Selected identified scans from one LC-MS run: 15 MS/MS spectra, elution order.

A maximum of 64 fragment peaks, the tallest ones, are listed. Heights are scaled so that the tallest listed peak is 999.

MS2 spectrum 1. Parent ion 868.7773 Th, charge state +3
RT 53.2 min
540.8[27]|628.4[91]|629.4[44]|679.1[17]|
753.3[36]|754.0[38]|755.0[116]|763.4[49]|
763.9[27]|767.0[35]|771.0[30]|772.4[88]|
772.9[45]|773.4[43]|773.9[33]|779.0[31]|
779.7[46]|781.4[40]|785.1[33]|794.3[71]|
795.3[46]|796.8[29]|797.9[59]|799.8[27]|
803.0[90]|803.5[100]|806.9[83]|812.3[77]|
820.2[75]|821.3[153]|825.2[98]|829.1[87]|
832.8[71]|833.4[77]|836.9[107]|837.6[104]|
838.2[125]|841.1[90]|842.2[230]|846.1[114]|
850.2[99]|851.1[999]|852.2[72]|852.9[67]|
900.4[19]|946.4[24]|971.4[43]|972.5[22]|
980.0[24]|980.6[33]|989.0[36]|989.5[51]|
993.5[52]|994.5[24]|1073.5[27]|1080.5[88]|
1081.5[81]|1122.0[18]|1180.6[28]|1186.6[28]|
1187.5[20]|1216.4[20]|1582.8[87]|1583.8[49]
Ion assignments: {"628.4": "y6", "772.4": "y8 +GS", "900.4": "y9 +Q", "971.4": "y10 +A", "1186.6": "y12 +SQ", "794.3": "b5", "993.5": "b7 +AQ", "1080.5": "b8 +S", "989.0": "b17^2", "837.6": "a6", "629.4": "y6 iso1", "795.3": "b5 iso1", "972.5": "y10 iso1", "994.5": "b7 iso1", "1187.5": "y12 iso1"}
ID: (tmtpro)-STATEAQSPLQSQAQGSPADVAR
Confidence in the match: strong, 90%
Chemical formula: C101[13C]7H179N31[15N]2O41
Intensity explained: 16%
Precursor neutral mass: 2603.310 Da
Residues whose order the peaks leave open: S1-E5, A6-Q7, P9-Q11, S12-Q13, G16-S17, P18-R23

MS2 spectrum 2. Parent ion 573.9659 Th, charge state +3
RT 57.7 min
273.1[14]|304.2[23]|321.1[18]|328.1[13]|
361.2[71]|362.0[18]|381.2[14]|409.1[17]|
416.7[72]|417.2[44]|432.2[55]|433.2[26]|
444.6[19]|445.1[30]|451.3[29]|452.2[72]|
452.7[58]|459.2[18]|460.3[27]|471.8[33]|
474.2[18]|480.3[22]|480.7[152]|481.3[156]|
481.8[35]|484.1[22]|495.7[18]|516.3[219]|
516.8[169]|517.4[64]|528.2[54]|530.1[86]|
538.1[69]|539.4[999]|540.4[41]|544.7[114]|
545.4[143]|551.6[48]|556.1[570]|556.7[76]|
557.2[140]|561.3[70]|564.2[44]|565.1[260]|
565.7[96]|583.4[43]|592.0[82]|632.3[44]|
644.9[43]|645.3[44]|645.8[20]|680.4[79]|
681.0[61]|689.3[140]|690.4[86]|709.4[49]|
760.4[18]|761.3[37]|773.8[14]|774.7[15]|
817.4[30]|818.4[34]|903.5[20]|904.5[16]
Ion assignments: {"304.2": "y2 +ER", "361.2": "y3 +G", "432.2": "y4 +A", "561.3": "y5 +E", "632.3": "y6 +A", "689.3": "y7 +G", "760.4": "y8 +A", "817.4": "y9 +G", "480.3": "y11^2 +AA", "761.3": "b4", "903.5": "b6 +AA", "481.3": "b7^2 +G", "516.3": "b8^2 +A", "544.7": "b9^2 +G", "644.9": "b11^2 +AE", "680.4": "b12^2 +A", "362.0": "y3 iso1"}
ID: (tmtpro)-VIEDAAGAGAEAGER
Confidence in the match: strong, 90%
Chemical formula: C65[13C]7H119N19[15N]2O27
Intensity explained: 22%
Precursor neutral mass: 1718.876 Da
Residues whose order the peaks leave open: V1-D4, E14-R15

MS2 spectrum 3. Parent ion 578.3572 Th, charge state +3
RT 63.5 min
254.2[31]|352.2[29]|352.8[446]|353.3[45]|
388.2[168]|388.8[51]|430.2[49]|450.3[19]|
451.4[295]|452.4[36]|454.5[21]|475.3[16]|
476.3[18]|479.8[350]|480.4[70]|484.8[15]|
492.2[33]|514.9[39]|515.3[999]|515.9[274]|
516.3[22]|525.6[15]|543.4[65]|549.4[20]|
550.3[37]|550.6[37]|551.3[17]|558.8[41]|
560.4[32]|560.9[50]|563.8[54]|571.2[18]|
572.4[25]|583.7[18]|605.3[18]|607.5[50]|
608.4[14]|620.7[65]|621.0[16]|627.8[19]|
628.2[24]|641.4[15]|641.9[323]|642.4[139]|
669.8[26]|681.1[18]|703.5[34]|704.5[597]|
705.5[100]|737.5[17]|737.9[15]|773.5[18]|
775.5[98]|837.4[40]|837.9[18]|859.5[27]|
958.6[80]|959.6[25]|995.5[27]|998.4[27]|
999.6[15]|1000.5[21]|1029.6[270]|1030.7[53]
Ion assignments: {"451.4": "y1 +K(tmtpro)", "607.5": "y3 +GV", "704.5": "y4 +P", "352.8": "y4^2", "775.5": "y5 +A", "388.2": "y5^2", "859.5": "b7", "958.6": "b8 +V", "479.8": "b8^2", "1029.6": "b9 +A", "515.3": "b9^2", "641.9": "b12^2 +PGV", "703.5": "a5", "452.4": "y1 iso1", "608.4": "y3 iso1", "705.5": "y4 iso1", "959.6": "b8 iso1", "1030.7": "b9 iso1"}
ID: (tmtpro)-NGVGVAGVAPGVK(tmtpro)
Confidence in the match: strong, 90%
Close rivals: (tmtpro)-NGVGAVGVAPGVK(tmtpro), very weak, 10%
These differ by one swap of neighbours.
Chemical formula: C65[13C]14H135N17[15N]4O21
Intensity explained: 70%
Precursor neutral mass: 1732.050 Da
Residues whose order the peaks leave open: N1-G7, G11-V12

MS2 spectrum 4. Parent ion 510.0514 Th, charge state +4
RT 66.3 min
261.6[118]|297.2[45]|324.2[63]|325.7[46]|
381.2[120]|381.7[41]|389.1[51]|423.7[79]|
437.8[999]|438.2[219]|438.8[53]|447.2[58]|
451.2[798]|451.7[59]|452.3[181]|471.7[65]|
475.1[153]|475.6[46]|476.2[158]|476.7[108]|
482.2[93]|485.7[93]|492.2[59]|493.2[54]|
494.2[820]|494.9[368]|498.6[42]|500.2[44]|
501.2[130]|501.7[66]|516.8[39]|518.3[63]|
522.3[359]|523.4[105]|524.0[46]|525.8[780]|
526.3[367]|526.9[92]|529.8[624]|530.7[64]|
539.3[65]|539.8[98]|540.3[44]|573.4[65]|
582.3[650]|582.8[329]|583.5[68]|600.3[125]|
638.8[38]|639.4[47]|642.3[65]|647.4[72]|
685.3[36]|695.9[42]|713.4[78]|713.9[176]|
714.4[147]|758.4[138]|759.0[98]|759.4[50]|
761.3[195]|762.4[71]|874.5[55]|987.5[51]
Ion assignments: {"451.2": "y1 +K(tmtpro)", "522.3": "y2 +A", "261.6": "y2^2", "525.8": "y8^2", "582.3": "y9^2 +I", "638.8": "y10^2 +I", "695.9": "y11^2 +N", "447.2": "b2 +(tmtpro)-AA", "518.3": "b3 +A", "647.4": "b4 +E", "761.3": "b5 +N", "381.2": "b5^2", "874.5": "b6 +I", "437.8": "b6^2", "987.5": "b7 +I", "494.2": "b7^2", "758.4": "b13^2", "500.2": "b3-H2O", "713.9": "b12-H2O^2", "523.4": "y2 iso1", "762.4": "b5 iso1"}
ID: (tmtpro)-AAAENIIPTTTGAAK(tmtpro)
Confidence in the match: very strong, 99%
Chemical formula: C77[13C]14H155N19[15N]4O28
Intensity explained: 54%
Precursor neutral mass: 2036.176 Da
Residues whose order the peaks leave open: A1-A2, P8-A13

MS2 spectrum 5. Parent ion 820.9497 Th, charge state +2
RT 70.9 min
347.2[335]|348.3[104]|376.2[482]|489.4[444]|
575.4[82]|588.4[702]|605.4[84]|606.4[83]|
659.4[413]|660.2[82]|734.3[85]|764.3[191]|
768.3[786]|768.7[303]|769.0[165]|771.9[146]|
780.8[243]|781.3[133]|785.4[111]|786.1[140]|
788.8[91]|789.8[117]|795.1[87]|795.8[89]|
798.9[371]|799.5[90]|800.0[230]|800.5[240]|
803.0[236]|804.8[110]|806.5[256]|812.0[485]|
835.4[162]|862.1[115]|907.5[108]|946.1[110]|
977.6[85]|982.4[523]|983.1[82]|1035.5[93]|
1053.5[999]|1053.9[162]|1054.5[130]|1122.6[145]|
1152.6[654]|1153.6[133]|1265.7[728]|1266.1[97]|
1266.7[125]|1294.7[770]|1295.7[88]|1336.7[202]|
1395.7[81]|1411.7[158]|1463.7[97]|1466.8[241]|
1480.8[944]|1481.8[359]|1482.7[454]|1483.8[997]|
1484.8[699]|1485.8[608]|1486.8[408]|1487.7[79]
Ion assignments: {"347.2": "y3 +TAR", "734.3": "y7", "835.4": "y8 +T", "982.4": "y9 +F", "1053.5": "y10 +A", "1152.6": "y11 +V", "1265.7": "y12 +L", "376.2": "b1 +(tmtpro)-A", "489.4": "b2 +L", "588.4": "b3 +V", "659.4": "b4 +A", "806.5": "b5 +F", "907.5": "b6 +T", "1122.6": "b8 +QS", "1294.7": "b10 +GD", "1395.7": "b11 +T", "1466.8": "b12 +A", "1035.5": "b7 or y10-H2O", "812.0": "prec-H2O^2", "1153.6": "y11 iso1", "1295.7": "b10 iso1"}
ID: (tmtpro)-ALVAFTQSGDTAR
Confidence in the match: very strong, 99%
Chemical formula: C65[13C]7H118N18[15N]2O23
Intensity explained: 44%
Precursor neutral mass: 1639.885 Da
Residues whose order the peaks leave open: Q7-S8, G9-D10

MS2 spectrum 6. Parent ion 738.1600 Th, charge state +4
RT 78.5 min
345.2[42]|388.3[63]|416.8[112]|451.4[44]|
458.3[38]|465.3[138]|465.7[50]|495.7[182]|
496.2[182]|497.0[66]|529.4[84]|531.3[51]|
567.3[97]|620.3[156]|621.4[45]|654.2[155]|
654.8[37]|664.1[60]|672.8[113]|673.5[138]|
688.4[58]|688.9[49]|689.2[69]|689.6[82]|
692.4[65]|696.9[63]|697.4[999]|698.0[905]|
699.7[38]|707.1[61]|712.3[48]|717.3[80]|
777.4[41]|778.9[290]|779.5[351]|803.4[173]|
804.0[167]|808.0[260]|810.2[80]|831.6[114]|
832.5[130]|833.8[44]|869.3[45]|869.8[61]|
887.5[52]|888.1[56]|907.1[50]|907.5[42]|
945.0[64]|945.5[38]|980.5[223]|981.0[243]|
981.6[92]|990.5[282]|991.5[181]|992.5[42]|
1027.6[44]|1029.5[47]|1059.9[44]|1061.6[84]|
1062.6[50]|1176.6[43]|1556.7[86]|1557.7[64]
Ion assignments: {"345.2": "y3 +IGR", "458.3": "y4 +I", "529.4": "y5 +A", "692.4": "y6 +Y", "990.5": "y9 +PSN", "495.7": "y9^2", "1061.6": "y10 +A", "531.3": "y10^2", "1176.6": "y11 +D", "672.8": "y13^2 +PA", "1556.7": "y15 +PD", "778.9": "y15^2", "620.3": "b3 +(tmtpro)-VTD", "832.5": "b5 +LV", "416.8": "b5^2", "697.4": "b7^2 +EK(tmtpro)", "803.4": "b9^2 +PD", "887.5": "b11^2 +PA", "945.0": "b12^2 +D", "981.0": "b13^2 +A", "621.4": "b3 iso1", "991.5": "y9 iso1", "1062.6": "y10 iso1", "1557.7": "y15 iso1"}
ID: (tmtpro)-VTDLVEK(tmtpro)PDPADAPSNYAIIGR
Confidence in the match: very strong, 99%
Chemical formula: C119[13C]14H215N29[15N]4O41
Intensity explained: 46%
Precursor neutral mass: 2948.611 Da
Residues whose order the peaks leave open: V1-D3, L4-V5, E6-K7, P8-D9, P10-A11, P14-N16, I20-R22

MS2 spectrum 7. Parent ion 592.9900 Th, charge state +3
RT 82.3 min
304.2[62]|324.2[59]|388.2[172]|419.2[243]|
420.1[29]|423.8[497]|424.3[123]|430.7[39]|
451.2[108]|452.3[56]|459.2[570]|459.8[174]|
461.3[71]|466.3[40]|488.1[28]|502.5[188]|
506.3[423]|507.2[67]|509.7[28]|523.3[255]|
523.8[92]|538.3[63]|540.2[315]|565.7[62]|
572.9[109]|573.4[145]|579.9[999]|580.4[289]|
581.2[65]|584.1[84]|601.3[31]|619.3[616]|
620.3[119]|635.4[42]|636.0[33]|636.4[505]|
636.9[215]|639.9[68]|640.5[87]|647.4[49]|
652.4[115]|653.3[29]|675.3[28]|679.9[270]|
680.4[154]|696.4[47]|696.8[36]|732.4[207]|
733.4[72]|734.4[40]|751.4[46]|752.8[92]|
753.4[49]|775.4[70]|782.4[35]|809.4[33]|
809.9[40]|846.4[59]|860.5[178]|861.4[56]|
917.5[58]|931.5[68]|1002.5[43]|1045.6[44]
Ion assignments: {"304.2": "y2 +ER", "419.2": "y3 +D", "506.3": "y4 +S", "619.3": "y5 +I", "732.4": "y6 +I", "860.5": "y7 +Q", "430.7": "y7^2", "931.5": "y8 +A", "466.3": "y8^2", "1002.5": "y9 +A", "565.7": "y10^2 +Q", "461.3": "b2 +(tmtpro)-GV", "647.4": "b3 +W", "775.4": "b4 +Q", "388.2": "b4^2", "846.4": "b5 +A", "423.8": "b5^2", "917.5": "b6 +A", "459.2": "b6^2", "1045.6": "b7 +Q", "523.3": "b7^2", "579.9": "b8^2 +I", "636.4": "b9^2 +I", "679.9": "b10^2 +S", "601.3": "y5-H2O", "420.1": "y3 iso1", "507.2": "y4 iso1", "620.3": "y5 iso1", "733.4": "y6 iso1", "861.4": "y7 iso1"}
ID: (tmtpro)-GVWQAAQIISDER
Confidence in the match: very strong, 99%
Chemical formula: C72[13C]7H126N20[15N]2O24
Intensity explained: 66%
Precursor neutral mass: 1775.948 Da
Residues whose order the peaks leave open: G1-V2, E12-R13

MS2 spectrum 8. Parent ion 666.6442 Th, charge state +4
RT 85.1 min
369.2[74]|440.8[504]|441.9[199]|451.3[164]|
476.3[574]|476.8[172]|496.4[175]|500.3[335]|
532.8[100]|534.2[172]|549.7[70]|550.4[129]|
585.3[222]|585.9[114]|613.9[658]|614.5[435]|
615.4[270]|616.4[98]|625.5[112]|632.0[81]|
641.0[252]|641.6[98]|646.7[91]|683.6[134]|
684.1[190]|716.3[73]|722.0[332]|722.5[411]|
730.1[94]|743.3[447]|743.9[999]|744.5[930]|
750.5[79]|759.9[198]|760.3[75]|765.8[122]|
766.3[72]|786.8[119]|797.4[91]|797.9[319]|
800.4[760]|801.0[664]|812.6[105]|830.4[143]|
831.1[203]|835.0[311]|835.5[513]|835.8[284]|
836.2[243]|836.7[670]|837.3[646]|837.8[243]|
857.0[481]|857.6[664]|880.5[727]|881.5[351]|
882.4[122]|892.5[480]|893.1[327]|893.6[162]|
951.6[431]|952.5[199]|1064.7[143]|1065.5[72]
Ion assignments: {"500.3": "y4", "743.3": "y6 +QD", "880.5": "y7 +H", "951.6": "y8 +A", "1064.7": "y9 +L", "532.8": "y9^2", "836.7": "b2 +(tmtpro)-K(tmtpro)V", "549.7": "b4^2 +DF", "585.3": "b5^2 +A", "613.9": "b6^2 +G", "800.4": "b9^2 +PYL", "892.5": "b11^2 +LA", "797.9": "b16^3", "476.3": "b3^2 or y8^2", "857.0": "y15^2 or b10^2", "881.5": "y7 iso1", "952.5": "y8 iso1", "1065.5": "y9 iso1"}
ID: (tmtpro)-K(tmtpro)VDFAGPYLLAHQDLLVR
Confidence in the match: very strong, 99%
Chemical formula: C112[13C]14H201N27[15N]4O31
Intensity explained: 38%
Precursor neutral mass: 2662.548 Da
Residues whose order the peaks leave open: K1-V2, D3-F4, P7-L9, Q13-D14, V17-R18

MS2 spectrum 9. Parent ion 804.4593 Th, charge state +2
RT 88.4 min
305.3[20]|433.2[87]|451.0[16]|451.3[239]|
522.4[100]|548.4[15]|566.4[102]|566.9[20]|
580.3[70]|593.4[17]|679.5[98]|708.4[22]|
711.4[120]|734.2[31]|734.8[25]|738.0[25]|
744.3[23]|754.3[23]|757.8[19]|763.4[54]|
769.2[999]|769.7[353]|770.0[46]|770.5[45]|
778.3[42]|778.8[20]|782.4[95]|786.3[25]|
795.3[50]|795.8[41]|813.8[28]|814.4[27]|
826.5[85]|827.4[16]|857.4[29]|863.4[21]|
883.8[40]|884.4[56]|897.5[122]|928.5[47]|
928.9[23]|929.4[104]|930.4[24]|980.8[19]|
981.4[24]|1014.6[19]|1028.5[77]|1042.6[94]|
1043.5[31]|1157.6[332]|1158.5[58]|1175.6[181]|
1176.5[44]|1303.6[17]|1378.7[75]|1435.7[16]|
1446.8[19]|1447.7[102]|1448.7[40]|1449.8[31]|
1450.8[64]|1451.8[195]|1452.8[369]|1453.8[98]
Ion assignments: {"451.3": "y1 +K(tmtpro)", "566.4": "y2 +D", "679.5": "y3 +I", "826.5": "y4 +F", "897.5": "y5 +A", "1028.5": "y6 +M", "1175.6": "y7 +F", "433.2": "b1 +(tmtpro)-Q", "580.3": "b2 +F", "711.4": "b3 +M", "782.4": "b4 +A", "929.4": "b5 +F", "1042.6": "b6 +I", "1157.6": "b7 +D", "754.3": "a4", "795.3": "prec-H2O^2", "827.4": "y4 iso1", "930.4": "b5 iso1", "1043.5": "b6 iso1", "1176.5": "y7 iso1"}
ID: (tmtpro)-QFMAFIDK(tmtpro)
Confidence in the match: very strong, 99%
Chemical formula: C63[13C]14H120N12[15N]4O18S
Intensity explained: 37%
Precursor neutral mass: 1606.904 Da
Residues whose order the peaks leave open: none

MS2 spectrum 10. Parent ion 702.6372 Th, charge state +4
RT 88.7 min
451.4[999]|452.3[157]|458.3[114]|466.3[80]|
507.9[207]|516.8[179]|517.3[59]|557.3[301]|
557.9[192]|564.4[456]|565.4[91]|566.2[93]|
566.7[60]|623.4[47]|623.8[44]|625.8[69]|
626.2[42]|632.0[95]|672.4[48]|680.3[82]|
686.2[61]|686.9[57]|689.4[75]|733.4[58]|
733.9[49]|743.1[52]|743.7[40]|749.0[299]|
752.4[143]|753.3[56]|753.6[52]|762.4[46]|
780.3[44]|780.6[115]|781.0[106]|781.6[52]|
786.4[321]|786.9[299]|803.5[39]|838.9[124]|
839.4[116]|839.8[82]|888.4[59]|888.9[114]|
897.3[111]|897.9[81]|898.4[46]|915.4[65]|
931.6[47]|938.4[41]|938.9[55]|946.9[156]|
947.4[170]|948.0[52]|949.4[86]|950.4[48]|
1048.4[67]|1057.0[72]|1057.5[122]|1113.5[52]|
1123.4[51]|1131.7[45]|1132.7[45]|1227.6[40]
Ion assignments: {"451.4": "y1 +K(tmtpro)", "564.4": "y2 +I", "752.4": "y4 +GM", "915.4": "y5 +Y", "458.3": "y5^2", "507.9": "y6^2 +V", "557.3": "y7^2 +V", "689.4": "b4", "803.5": "b5 +N", "931.6": "b6 +Q", "1131.7": "b8 +TV", "733.4": "b11^2 +NYG", "897.9": "b15^2", "947.4": "b16^2 +V", "1057.5": "b18^2 +YG", "786.4": "b5-NH3", "1227.6": "b9-H2O", "838.9": "y13^2 or b14-H2O^2", "452.3": "y1 iso1", "565.4": "y2 iso1", "753.3": "y4 iso1"}
ID: (tmtpro)-VTALNQTVNYGGGDVVYGMIK(tmtpro)
Confidence in the match: very strong, 99%
Chemical formula: C113[13C]14H205N27[15N]4O37S
Intensity explained: 51%
Precursor neutral mass: 2806.520 Da
Residues whose order the peaks leave open: V1-L4, T7-V8, N9-G11, G12-D14

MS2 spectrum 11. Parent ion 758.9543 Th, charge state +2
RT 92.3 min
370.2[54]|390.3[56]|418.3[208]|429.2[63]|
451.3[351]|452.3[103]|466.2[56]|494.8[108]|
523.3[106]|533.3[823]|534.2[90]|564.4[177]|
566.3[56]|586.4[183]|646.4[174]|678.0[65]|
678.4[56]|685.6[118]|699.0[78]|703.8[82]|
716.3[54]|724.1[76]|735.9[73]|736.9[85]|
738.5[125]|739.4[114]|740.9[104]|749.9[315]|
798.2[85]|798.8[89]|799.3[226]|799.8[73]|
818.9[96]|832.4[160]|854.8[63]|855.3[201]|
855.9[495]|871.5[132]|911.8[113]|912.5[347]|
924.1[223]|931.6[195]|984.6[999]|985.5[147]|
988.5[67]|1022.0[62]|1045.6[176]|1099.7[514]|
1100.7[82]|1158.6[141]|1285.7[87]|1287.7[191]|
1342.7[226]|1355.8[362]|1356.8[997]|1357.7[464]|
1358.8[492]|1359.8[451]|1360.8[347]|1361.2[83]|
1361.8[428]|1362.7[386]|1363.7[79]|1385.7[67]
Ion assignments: {"586.4": "y6", "871.5": "y9 +DAV", "984.6": "y10 +L", "1099.7": "y11 +D", "418.3": "b1 +(tmtpro)-L", "533.3": "b2 +D", "646.4": "b3 +L", "832.4": "b5 +DA", "931.6": "b6 +V", "988.5": "b7 +G", "1045.6": "b8 +G", "1158.6": "b9 +I", "1342.7": "b11 +LA", "738.5": "y8-H2O", "390.3": "a1", "749.9": "prec-H2O^2", "534.2": "b2 iso1", "985.5": "y10 iso1", "1100.7": "y11 iso1"}
ID: (tmtpro)-LDLDAVGGILAR
Confidence in the match: very strong, 99%
Chemical formula: C61[13C]7H118N16[15N]2O20
Intensity explained: 36%
Precursor neutral mass: 1515.894 Da
Residues whose order the peaks leave open: D4-A5, L10-A11

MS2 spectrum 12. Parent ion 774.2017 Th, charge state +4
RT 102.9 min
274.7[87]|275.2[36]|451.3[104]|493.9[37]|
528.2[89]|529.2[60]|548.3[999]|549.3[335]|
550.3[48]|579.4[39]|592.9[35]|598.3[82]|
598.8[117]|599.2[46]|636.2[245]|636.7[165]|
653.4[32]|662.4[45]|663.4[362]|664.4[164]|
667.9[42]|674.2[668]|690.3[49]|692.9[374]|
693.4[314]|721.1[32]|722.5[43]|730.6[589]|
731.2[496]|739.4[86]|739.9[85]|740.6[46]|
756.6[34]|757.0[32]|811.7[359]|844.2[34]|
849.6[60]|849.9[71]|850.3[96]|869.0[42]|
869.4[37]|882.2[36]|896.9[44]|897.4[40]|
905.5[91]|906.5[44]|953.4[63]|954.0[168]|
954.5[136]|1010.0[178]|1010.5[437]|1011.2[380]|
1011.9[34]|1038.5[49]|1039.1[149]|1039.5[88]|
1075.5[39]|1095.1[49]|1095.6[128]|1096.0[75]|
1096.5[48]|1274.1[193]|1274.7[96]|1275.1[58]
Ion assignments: {"451.3": "y1 +K(tmtpro)", "548.3": "y2 +P", "274.7": "y2^2", "663.4": "y3 +D", "905.5": "y5 +EL", "1075.5": "y7 +GI", "739.4": "b9^2", "896.9": "b12^2 +EEG", "954.0": "b13^2 +L", "1010.5": "b14^2 +L", "1039.1": "b15^2 +G", "1095.6": "b16^2 +I", "1274.1": "b19^2 +ELD", "549.3": "y2 iso1", "664.4": "y3 iso1", "906.5": "y5 iso1"}
ID: (tmtpro)-GGGDELIK(tmtpro)VEEGLLGIELDPK(tmtpro)
Confidence in the match: very strong, 99%
Chemical formula: C120[13C]21H236N26[15N]6O43
Intensity explained: 37%
Precursor neutral mass: 3092.778 Da
Residues whose order the peaks leave open: G1-V9, E10-G12, E17-L18

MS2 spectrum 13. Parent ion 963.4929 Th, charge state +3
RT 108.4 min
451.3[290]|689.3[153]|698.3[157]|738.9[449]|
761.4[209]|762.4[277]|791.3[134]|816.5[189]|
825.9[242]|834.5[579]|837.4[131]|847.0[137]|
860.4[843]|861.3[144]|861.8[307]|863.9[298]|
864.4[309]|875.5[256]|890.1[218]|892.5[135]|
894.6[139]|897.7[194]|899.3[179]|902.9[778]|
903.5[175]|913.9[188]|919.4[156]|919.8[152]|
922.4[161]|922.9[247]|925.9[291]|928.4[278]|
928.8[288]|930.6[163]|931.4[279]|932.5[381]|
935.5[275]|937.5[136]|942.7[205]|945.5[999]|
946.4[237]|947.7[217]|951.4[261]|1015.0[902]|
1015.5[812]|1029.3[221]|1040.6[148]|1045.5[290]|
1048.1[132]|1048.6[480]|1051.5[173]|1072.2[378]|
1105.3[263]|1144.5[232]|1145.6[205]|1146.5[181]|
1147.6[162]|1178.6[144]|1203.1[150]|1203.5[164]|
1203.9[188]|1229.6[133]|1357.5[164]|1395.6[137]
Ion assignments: {"860.4": "y7", "931.4": "y8 +A", "1045.5": "y9 +N", "1144.5": "y10 +V", "919.8": "y16^2", "951.4": "b6", "1395.6": "b10", "791.3": "b12^2 +VS", "922.4": "b14^2 +YV", "1015.0": "b16^2 +NA", "1357.5": "b22^2", "698.3": "y12^2 or b10^2", "861.3": "y7 iso1", "1145.6": "y10 iso1"}
ID: (tmtpro)-GVFEDVVDETVSYVNAPLFAQER
Confidence in the match: strong, 90%
Chemical formula: C124[13C]7H199N29[15N]2O42
Intensity explained: 23%
Precursor neutral mass: 2887.457 Da
Residues whose order the peaks leave open: G1-V6, D8-T10, V11-S12, P17-E22

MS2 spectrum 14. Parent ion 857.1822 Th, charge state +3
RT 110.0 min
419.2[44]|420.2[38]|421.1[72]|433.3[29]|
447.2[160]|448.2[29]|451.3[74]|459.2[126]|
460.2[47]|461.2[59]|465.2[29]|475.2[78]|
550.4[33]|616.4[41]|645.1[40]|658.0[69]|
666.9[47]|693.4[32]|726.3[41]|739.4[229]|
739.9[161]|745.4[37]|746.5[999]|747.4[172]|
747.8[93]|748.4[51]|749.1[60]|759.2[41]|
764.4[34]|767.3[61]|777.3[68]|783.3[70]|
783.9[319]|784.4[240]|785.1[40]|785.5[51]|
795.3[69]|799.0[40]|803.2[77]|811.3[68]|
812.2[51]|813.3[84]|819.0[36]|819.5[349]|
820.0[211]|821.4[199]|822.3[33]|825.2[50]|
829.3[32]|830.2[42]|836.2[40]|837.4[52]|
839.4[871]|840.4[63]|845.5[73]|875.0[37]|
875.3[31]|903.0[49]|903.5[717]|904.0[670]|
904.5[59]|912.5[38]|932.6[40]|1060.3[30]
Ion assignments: {"451.3": "y1 +K(tmtpro)", "550.4": "y2 +V", "746.5": "y4 +PV", "845.5": "y5 +V", "932.6": "y6 +S", "783.9": "b12^2", "819.5": "b13^2 +A", "739.4": "b11-H2O^2", "903.5": "b15-H2O^2", "747.4": "y4 iso1"}
ID: (tmtpro)-TLLQMGAVLTYAASVPVVK(tmtpro)
Confidence in the match: strong, 90%
Chemical formula: C106[13C]14H203N23[15N]4O31S
Intensity explained: 38%
Precursor neutral mass: 2568.525 Da
Residues whose order the peaks leave open: T1-A12, P16-V17

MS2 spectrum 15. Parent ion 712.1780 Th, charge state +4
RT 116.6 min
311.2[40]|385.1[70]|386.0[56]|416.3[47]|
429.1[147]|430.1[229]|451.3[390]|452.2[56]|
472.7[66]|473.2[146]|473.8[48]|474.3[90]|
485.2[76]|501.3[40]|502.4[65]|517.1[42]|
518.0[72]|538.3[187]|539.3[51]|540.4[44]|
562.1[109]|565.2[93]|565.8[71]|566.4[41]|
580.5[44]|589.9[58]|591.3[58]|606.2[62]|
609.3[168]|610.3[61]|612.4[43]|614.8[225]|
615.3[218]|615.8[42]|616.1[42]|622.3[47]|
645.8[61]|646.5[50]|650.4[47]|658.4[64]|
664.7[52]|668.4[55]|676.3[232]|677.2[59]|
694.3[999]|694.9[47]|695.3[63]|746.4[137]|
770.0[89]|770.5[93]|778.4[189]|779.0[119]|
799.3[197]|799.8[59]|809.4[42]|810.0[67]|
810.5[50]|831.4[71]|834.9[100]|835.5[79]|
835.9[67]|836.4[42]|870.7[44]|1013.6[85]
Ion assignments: {"451.3": "y1 +K(tmtpro)", "538.3": "y2 +S", "609.3": "y3 +A", "809.4": "y13^2", "831.4": "b5", "614.8": "b9^2", "778.4": "b12^2 +VDL", "834.9": "b13^2 +L", "1013.6": "b17^2", "591.3": "y3-H2O", "452.2": "y1 iso1", "539.3": "y2 iso1", "610.3": "y3 iso1"}
ID: (tmtpro)-VQVAELGQVVDLLAEVGLVASK(tmtpro)
Confidence in the match: strong, 90%
Chemical formula: C116[13C]14H223N27[15N]4O38
Intensity explained: 25%
Precursor neutral mass: 2844.683 Da
Residues whose order the peaks leave open: V1-E5, L6-V9, V10-L12, A14-G17, L18-V19

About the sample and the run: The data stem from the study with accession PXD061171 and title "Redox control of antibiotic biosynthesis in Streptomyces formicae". The sample material stems from Streptomyces formicae. Conditions of this sample: material: whole-cell biomass; medium: SFM agar; time: 5 days growth. enzyme=trypsin. How were the spectra acquired? On Orbitrap Eclipse, using CID. Fragment masses are of low resolution, good to about 0.5 m/z.